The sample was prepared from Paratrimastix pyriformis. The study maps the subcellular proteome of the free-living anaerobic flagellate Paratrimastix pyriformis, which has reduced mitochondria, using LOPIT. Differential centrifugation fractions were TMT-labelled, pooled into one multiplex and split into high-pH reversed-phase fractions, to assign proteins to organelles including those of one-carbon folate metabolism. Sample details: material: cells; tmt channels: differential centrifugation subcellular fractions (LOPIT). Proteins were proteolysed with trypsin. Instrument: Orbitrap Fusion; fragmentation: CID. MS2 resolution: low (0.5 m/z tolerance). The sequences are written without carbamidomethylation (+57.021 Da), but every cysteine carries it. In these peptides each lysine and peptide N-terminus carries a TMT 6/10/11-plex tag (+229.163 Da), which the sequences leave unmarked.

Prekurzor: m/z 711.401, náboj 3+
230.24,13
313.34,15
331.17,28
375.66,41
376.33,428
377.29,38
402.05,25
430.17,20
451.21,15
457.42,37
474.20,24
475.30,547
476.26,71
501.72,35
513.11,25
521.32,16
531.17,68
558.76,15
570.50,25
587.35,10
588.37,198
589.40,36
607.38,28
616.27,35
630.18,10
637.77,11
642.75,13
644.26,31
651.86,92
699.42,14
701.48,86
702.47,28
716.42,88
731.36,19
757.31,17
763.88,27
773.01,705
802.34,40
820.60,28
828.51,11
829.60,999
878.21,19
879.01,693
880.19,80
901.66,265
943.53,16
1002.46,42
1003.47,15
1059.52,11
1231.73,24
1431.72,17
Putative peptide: GSLDEAVTGGDAELLVK
Certainty: secure, 99%
Mods: only the fixed ones | Elemental formula: C87[13C]8H160N20[15N]2O32 | Calculated monoisotopic mass: 2131.1778 Da | Matched intensity: 88% | Bonds covered: 11 of 16 | Organism: Paratrimastix pyriformis | Order taken from the database: G1-E5, G10-D11
Ion assignments: 376.33 -> y1, 377.29 -> y1 isotope, 457.42 -> y2-H2O, 475.30 -> y2, 476.26 -> y2 isotope, 501.72 -> b8^2, 570.50 -> y3-H2O, 588.37 -> y3, 589.40 -> y3 isotope, 651.86 -> b12^2, 701.48 -> y4, 702.47 -> y4 isotope, 716.42 -> b13^2, 731.36 -> b5, 763.88 -> b14-H2O^2, 773.01 -> b14^2, 802.34 -> b6, 820.60 -> b15-H2O^2, 829.60 -> b15^2, 879.01 -> b16^2, 901.66 -> y6, 1002.46 -> b8, 1003.47 -> b8 isotope, 1059.52 -> b9, 1231.73 -> y10, 1431.72 -> b13